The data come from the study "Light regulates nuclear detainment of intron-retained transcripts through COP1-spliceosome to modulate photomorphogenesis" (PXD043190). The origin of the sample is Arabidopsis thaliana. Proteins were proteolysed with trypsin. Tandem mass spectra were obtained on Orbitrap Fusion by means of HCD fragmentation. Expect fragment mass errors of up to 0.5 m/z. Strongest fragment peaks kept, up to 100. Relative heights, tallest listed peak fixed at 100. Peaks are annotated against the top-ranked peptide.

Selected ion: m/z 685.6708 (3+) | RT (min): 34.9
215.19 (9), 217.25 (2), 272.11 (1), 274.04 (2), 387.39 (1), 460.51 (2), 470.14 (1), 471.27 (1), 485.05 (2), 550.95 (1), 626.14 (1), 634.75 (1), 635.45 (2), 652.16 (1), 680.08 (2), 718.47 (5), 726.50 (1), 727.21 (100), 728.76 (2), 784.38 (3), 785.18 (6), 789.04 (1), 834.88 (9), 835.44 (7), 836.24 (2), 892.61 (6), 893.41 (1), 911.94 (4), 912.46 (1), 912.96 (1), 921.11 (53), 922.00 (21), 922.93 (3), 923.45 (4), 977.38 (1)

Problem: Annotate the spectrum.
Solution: 727.21 -> y13^2, 921.11 -> y17^2, 834.88 -> y15^2, 215.19 -> b2, 892.61 -> y16^2, 911.94 -> y17-H2O^2, 784.38 -> y14^2, 680.08 -> parent-H2O^3

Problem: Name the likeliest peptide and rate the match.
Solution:
1. TLGDTDPSPTERPVESPTR, secure